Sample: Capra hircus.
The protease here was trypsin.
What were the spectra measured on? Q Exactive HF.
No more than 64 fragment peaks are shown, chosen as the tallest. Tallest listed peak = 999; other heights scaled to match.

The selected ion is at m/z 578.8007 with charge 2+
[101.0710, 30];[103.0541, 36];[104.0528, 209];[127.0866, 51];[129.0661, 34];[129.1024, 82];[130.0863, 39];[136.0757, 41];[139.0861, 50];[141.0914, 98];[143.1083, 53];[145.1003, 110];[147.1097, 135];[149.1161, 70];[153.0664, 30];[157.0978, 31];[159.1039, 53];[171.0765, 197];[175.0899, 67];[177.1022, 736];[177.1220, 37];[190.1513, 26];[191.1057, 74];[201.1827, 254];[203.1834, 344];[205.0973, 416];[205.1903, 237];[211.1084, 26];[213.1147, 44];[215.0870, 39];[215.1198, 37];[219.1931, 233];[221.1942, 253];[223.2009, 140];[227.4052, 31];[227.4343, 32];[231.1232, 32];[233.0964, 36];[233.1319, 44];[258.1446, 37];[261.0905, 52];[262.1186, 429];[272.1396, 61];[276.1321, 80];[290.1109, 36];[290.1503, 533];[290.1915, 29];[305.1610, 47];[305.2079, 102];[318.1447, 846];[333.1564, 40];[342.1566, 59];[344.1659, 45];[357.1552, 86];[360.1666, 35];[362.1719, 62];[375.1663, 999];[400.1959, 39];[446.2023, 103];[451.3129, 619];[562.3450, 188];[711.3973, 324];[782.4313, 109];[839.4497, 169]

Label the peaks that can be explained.
451.3129 (y1) | 711.3973 (y3) | 782.4313 (y4) | 839.4497 (y5) | 171.0765 (b2) | 318.1447 (b3) | 375.1663 (b4) | 446.2023 (b5) | 562.3450 (y2-H2O) | 153.0664 (b2-H2O) | 357.1552 (b4-H2O) | 290.1503 (a3) | 101.0710 (int GA-CO) | 129.0661 (int GA) | 177.1022 (int GF-CO) | 205.0973 (int GF) | 233.0964 (int ME-CO) | 261.0905 (int ME) | 262.1186 (int GFG) | 276.1321 (int FGA) | 333.1564 (int GFGA) | 104.0528 (imm. M)

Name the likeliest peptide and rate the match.
[+42.0106]-AGFGAMEK[+304.2054] (confidence 0.98)

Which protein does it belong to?
Histone acetyltransferase type B catalytic subunit (A0A8C2NIG3), residues 2 to 9 (not unique: other genes encoding it, 1).

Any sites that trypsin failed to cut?
The peptide contains none.

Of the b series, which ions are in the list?
b2, b3, b4 and b5.